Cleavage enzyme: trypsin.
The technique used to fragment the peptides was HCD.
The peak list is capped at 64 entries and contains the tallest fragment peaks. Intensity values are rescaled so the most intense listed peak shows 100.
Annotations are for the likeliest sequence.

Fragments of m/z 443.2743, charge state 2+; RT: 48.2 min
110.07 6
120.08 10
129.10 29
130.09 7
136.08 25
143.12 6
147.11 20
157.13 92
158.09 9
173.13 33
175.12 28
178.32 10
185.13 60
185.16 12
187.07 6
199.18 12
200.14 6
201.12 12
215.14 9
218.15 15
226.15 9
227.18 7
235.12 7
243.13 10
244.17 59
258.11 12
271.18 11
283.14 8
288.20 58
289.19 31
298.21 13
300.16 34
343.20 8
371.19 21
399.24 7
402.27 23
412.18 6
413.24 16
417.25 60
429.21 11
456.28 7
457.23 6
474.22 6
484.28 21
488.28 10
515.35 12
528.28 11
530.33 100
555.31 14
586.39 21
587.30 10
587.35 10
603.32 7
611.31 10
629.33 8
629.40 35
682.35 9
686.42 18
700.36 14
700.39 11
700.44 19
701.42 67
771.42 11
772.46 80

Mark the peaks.
147.11 y1 +K, 218.15 y2 +A, 289.19 y3 +A, 402.27 y4 +L, 515.35 y5 +L, 586.39 y6 +A, 701.42 y7 +D, 772.46 y8 +A, 185.13 b2 +IA, 300.16 b3 +D, 371.19 b4 +A, 484.28 b5 +L, 129.10 y1-H2O, 130.09 y1-NH3, 200.14 y2-H2O, 201.12 y2-NH3, 271.18 y3-H2O, 157.13 a2, 343.20 a4, 456.28 a5, 258.11 internal-ADA, 298.21 internal-ALL, 413.24 internal-DALL

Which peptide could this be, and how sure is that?
IADALLAAK (confidence 0.99)
Another precursor seems to contribute: NGKEVTAVIELR/3 at m/z 443.59, with 175.12 y1, 288.20 y2, 417.25 y3, 429.21 b4, 528.28 b5, 530.33 y4, 629.33 b6, 629.40 y5, 700.36 b7, 700.44 y6